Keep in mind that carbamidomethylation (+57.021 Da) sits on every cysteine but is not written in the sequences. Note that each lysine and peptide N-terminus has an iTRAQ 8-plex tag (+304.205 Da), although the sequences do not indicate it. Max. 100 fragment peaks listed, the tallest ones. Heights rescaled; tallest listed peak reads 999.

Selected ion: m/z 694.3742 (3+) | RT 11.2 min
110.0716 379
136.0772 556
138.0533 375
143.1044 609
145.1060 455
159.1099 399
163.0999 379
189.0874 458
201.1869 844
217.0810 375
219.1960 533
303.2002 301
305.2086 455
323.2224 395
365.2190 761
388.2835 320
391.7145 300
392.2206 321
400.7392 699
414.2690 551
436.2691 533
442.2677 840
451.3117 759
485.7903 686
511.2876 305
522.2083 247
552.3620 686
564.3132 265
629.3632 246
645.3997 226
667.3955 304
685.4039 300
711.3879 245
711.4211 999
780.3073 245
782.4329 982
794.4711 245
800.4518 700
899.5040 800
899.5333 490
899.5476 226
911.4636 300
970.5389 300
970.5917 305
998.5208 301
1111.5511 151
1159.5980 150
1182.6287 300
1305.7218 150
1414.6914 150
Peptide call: HSVTAVALSEDDTK, 0.99
Mods: only the fixed ones
Molecular formula: C75[13C]14H149N23[15N]2O31
Monoisotopic mass: 2080.1262 Da
Share of listed intensity explained: 50%
Backbone bonds with an ion: 10 of 13
Precursor neutral mass: 2080.101 Da
Fragment matches:
ion	m/z
imm H	110.0716
internal-SE-CO	189.0874
internal-SE	217.0810
b4++	365.2190
y4++	391.7145
b5++	400.7392
a1	414.2690
b1	442.2677
y1	451.3117
b7++	485.7903
b2-H2O	511.2876
y2	552.3620
y3	667.3955
b4-H2O	711.4211
y4	782.4329
b5	800.4518
b6	899.5333
y5	911.4636
y8	1182.6287

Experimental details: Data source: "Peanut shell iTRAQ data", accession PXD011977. The sample under study is from Arachis hypogaea. Experimental condition: run type: fraction series; material: shell; extract: high-pH reversed-phase peptide fraction; itraq channels: mixed treatment conditions. The digesting enzyme was trypsin. Instrument for these spectra: TripleTOF 5600.